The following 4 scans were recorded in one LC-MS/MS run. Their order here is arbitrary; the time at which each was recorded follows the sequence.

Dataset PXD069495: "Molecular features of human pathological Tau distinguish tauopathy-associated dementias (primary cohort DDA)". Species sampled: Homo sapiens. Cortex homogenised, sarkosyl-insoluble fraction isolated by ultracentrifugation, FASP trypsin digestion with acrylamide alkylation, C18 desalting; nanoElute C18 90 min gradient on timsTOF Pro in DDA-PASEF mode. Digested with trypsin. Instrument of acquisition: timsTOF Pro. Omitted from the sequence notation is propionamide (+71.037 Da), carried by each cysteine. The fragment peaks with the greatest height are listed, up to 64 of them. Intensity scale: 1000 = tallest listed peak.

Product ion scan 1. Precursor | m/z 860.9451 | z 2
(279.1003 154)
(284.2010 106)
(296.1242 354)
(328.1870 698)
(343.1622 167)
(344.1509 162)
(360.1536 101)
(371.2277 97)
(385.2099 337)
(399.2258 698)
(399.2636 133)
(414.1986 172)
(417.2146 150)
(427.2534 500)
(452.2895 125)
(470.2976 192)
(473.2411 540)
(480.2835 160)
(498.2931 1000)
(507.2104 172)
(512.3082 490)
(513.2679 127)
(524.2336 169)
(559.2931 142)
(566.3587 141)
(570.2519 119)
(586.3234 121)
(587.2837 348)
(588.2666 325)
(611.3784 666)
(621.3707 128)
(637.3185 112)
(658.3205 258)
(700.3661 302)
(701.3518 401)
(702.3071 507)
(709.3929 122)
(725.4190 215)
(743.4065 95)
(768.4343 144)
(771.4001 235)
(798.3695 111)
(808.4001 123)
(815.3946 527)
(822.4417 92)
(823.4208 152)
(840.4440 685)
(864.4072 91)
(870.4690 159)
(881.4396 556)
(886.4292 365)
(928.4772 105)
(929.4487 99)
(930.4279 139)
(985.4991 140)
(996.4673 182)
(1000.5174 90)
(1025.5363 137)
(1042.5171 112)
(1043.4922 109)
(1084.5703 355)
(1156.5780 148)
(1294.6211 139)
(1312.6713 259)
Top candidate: VDIVAINDPFIDLNY (99%)
Annotated peaks: 279.1003 [y2-NH3] | 296.1242 [y2] | 328.1870 [b3] | 343.1622 [int IND] | 360.1536 [int DPF] | 399.2258 [int DIVA] | 414.1986 [int AIND] | 427.2534 [b4] | 470.2976 [a5] | 473.2411 [int DPFI] | 480.2835 [b5-H2O] | 498.2931 [b5] | 507.2104 [y4-NH3] | 524.2336 [y4] | 586.3234 [int PFIDL] | 611.3784 [b6] | 637.3185 [y5] | 700.3661 [int PFIDLN] | 725.4190 [b7] | 822.4417 [b8-H2O] | 823.4208 [b8-NH3] | 840.4440 [b8] | 864.4072 [y7-NH3] | 881.4396 [y7] | 996.4673 [y8] | 1084.5703 [b10] | 1294.6211 [y11] | 1312.6713 [b12]
RT: 100.6 min

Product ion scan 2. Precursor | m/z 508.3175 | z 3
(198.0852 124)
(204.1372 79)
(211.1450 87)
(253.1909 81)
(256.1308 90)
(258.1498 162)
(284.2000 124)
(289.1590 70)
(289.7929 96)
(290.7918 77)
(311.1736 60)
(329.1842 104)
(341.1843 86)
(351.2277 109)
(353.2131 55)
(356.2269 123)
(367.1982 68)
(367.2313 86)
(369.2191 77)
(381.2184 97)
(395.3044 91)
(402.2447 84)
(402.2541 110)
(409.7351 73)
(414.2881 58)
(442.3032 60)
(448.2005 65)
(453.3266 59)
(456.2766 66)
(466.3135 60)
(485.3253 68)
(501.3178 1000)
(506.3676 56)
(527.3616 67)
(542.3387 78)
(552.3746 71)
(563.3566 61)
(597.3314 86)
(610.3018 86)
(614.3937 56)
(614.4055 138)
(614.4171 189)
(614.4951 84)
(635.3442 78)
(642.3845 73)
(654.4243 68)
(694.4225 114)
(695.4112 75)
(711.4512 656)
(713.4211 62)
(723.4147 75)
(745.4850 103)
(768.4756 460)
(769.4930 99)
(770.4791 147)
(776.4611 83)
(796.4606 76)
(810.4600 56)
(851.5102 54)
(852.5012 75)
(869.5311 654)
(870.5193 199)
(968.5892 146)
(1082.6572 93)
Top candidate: ASGLLLVTGPLVLNR (99%)
Annotated peaks: 198.0852 [b3-H2O] | 211.1450 [int PL] | 256.1308 [int TGP] | 289.1590 [y2] | 311.1736 [b4-H2O] | 329.1842 [b4] | 356.2269 [y6++] | 367.2313 [int GPLV] | 402.2447 [y3] | 501.3178 [y4] | 614.3937 [y5] | 654.4243 [b7] | 694.4225 [y6-NH3] | 711.4512 [y6] | 768.4756 [y7] | 851.5102 [y8-H2O] | 852.5012 [y8-NH3] | 869.5311 [y8] | 968.5892 [y9]
RT: 88.1 min

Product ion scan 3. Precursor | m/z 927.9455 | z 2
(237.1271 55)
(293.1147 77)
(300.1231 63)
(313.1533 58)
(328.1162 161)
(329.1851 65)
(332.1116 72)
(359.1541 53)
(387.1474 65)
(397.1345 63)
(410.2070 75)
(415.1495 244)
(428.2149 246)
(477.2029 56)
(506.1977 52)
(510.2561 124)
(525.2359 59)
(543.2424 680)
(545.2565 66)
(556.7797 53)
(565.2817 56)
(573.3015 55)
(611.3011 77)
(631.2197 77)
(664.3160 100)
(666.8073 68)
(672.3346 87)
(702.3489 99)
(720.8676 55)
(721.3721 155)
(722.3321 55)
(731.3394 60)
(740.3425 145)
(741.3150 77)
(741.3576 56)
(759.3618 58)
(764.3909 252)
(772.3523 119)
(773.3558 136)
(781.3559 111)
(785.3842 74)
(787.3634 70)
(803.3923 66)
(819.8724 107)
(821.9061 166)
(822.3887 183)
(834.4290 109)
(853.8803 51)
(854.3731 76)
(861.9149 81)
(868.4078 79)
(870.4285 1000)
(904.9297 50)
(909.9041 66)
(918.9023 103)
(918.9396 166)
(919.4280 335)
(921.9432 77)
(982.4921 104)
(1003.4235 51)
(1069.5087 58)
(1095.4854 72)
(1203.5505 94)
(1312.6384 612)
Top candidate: DPDSKPFSLQETYEAK (99%)
Annotated peaks: 293.1147 [int YE] | 300.1231 [a3] | 328.1162 [b3] | 329.1851 [y3-H2O] | 359.1541 [int QET] | 397.1345 [b4-H2O] | 415.1495 [b4] | 428.2149 [int PDSK] | 510.2561 [y4] | 525.2359 [b5-H2O] | 543.2424 [b5] | 573.3015 [int PFSLQ] | 611.3011 [y5] | 664.3160 [b12-H2O++] | 672.3346 [int PDSKPF] | 702.3489 [int PFSLQE] | 720.8676 [y12++] | 722.3321 [y6-H2O] | 740.3425 [y6] | 764.3909 [y13++] | 787.3634 [b7] | 821.9061 [y14++] | 861.9149 [y15-NH3++] | 868.4078 [y7] | 870.4285 [y15++] | 918.9396 [prec-H2O++] | 919.4280 [prec-NH3++] | 1312.6384 [y11]
RT: 49.9 min

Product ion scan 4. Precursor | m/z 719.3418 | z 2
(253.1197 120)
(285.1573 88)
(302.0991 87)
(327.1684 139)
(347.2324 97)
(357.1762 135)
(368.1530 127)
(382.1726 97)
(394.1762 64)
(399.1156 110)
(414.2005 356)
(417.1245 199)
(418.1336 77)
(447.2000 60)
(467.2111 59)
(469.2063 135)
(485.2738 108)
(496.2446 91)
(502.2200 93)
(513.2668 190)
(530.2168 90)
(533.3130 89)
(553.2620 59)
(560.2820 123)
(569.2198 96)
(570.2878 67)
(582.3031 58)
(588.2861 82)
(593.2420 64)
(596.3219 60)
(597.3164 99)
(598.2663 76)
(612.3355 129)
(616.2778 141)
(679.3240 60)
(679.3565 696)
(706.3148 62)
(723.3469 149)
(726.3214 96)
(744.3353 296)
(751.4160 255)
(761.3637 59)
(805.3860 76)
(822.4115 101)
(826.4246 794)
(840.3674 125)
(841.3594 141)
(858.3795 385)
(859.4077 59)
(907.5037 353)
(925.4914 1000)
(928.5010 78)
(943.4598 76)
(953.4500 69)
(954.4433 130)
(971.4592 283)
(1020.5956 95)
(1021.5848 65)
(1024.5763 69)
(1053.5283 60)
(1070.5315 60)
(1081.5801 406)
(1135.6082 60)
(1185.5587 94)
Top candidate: FTYGFQNIVDAY (99%)
Annotated peaks: 253.1197 [y2] | 394.1762 [b3-H2O] | 447.2000 [int GFQN] | 467.2111 [y4] | 469.2063 [b4] | 588.2861 [a5] | 598.2663 [b5-H2O] | 616.2778 [b5] | 726.3214 [b6-H2O] | 744.3353 [b6] | 805.3860 [y7-NH3] | 822.4115 [y7] | 840.3674 [b7-H2O] | 841.3594 [b7-NH3] | 858.3795 [b7] | 953.4500 [b8-H2O] | 954.4433 [b8-NH3] | 971.4592 [b8] | 1070.5315 [b9] | 1185.5587 [b10]
RT: 91.3 min